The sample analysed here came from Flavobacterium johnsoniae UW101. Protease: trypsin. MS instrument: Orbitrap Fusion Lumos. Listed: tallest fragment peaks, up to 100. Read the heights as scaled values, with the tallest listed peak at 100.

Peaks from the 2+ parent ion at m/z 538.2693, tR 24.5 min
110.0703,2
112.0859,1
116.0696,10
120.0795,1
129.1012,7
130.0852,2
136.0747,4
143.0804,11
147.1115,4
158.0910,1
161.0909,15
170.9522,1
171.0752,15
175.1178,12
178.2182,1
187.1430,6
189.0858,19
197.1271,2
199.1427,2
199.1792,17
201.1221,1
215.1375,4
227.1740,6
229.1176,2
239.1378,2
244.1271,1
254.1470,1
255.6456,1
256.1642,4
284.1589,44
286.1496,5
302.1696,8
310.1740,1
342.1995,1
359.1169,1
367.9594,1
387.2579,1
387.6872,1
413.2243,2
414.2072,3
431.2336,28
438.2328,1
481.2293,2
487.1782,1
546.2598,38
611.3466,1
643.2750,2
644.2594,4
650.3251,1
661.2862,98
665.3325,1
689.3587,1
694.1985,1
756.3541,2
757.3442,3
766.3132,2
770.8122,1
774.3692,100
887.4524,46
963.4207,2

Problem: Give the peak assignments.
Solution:
mz,ion
112.0859,imm. R-NH3
158.0910,y1-NH3
161.0909,a2
171.0752,b2-H2O
175.1178,y1
187.1430,TL-CO internal
189.0858,b2
197.1271,TL-H2O internal
199.1792,LL-CO internal
201.1221,LD-CO internal
215.1375,TL internal
227.1740,LL internal
229.1176,LD internal
284.1589,b3-H2O
286.1496,y2-NH3
302.1696,b3
342.1995,LLD internal
359.1169,DDQ internal
387.6872,y6²⁺
413.2243,y3-H2O
414.2072,y3-NH3
431.2336,y3
487.1782,DDQQ internal
546.2598,y4
643.2750,y5-H2O
644.2594,y5-NH3
661.2862,y5
756.3541,y6-H2O
757.3442,y6-NH3
774.3692,y6
887.4524,y7

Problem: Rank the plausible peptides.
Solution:
- STLLDDQQR: 0.99

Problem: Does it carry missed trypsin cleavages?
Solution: No missed sites.

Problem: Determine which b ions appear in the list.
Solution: b2 and b3.

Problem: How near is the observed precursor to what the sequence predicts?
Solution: Error in ppm: -6.0 (calculated m/z 538.2726).